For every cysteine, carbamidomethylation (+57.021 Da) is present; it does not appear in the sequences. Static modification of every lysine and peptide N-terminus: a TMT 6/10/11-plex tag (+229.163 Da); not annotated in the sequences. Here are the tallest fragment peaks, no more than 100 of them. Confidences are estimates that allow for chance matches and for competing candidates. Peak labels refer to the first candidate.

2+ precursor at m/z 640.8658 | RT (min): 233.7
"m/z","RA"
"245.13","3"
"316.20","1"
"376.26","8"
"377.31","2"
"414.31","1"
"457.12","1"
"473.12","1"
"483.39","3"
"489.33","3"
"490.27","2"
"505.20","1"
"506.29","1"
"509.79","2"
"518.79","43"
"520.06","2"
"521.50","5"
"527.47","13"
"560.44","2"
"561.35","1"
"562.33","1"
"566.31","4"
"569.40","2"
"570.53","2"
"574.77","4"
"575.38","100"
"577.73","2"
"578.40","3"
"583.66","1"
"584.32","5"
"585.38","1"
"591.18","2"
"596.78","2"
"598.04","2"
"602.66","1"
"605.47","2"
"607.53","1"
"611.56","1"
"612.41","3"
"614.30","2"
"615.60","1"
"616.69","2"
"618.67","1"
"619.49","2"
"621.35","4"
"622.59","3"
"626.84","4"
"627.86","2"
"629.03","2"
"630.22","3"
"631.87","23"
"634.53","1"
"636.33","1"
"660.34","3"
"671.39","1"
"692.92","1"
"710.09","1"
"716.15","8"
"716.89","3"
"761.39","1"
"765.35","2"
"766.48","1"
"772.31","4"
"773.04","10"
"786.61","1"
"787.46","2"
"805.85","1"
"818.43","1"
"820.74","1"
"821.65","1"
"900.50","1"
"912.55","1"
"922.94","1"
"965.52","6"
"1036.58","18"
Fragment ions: precursor-H2O^2 = 631.87, b8 = 1036.58, b7 = 965.52, y6 = 621.35, b4 = 660.34, y2 = 245.13
Putative peptide: LSTETGFALL (0.60)

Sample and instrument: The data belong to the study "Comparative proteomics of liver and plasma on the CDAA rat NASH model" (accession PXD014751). Sample origin: Rattus norvegicus. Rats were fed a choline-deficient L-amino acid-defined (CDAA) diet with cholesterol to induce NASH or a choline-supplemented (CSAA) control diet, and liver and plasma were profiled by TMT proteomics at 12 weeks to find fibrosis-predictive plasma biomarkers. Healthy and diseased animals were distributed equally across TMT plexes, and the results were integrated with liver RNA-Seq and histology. Sample conditions: strain: Han Wistar (RjHan:WI); time: 12 weeks on diet; diet: CDAA and CSAA animals mixed in one TMT plex. The proteins were cleaved with trypsin. The mass spectrometer used was Orbitrap Fusion Lumos, with CID as the fragmentation method. Fragment m/z values are accurate only to about 0.5.